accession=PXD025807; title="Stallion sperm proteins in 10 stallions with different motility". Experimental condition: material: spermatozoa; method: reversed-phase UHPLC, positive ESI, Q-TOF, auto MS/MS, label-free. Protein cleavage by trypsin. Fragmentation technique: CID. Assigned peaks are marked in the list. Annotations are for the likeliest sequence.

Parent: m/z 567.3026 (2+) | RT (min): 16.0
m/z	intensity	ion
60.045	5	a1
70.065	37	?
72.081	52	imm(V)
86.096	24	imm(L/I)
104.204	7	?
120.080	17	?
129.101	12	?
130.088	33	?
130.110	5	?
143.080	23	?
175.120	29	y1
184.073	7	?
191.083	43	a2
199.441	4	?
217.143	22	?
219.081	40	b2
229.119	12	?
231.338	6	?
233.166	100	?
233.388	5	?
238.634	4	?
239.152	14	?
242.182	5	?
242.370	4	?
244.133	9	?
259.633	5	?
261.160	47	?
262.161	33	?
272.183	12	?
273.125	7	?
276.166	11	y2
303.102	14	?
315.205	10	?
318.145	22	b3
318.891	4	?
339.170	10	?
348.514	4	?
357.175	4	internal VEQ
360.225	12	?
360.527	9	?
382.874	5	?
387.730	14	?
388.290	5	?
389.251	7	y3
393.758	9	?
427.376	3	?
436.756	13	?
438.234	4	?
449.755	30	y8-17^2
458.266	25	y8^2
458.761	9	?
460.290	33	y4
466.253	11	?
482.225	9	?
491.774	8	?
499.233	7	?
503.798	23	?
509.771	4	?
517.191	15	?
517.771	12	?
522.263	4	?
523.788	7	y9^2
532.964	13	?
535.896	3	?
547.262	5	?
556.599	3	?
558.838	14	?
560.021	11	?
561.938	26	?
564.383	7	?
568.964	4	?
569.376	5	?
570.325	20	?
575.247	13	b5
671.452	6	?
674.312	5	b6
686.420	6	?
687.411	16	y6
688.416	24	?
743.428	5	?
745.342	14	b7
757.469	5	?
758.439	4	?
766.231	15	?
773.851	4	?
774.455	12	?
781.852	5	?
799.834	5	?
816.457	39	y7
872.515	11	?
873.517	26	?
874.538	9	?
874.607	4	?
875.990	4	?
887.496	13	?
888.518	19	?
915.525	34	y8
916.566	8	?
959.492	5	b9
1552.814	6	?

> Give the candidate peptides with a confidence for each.
* SMVEQVAITR - 99%
Probably co-isolated: FIVSPSNLKK/2 at m/z 566.84, with b2 261.160, b3 360.225, y3 388.290, y6 686.420, y8 872.515